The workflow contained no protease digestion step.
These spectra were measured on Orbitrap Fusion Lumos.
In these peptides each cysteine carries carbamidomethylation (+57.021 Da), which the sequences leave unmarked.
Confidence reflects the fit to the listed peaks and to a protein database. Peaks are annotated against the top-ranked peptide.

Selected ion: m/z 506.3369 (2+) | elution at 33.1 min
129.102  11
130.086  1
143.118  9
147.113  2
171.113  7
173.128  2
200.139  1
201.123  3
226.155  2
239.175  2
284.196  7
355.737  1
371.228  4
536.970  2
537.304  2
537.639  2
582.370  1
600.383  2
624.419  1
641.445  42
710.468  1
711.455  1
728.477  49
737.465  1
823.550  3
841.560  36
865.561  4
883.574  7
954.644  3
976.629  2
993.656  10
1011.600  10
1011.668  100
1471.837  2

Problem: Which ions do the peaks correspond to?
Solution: 129.102 y1-H2O; 130.086 y1-NH3; 143.118 a2; 147.113 y1; 171.113 b2; 173.128 internal LS-CO; 201.123 internal LS; 284.196 b3; 355.737 y6-H2O²⁺; 371.228 b4; 624.419 y5-NH3; 641.445 y5; 710.468 y6-H2O; 711.455 y6-NH3; 728.477 y6; 737.465 b7; 823.550 y7-H2O; 841.560 y7; 865.561 b8; 954.644 y8; 1011.668 p

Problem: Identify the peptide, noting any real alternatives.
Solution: GLLSPLRKK (confidence 99%)

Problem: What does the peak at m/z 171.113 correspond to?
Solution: m/z 171.113 is labelled b2, which refers to the first 2 residues (GL), charge 1+.

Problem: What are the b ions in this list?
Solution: b2, b3, b4, b7 and b8.

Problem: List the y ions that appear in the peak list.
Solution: y1, y5, y6, y7 and y8.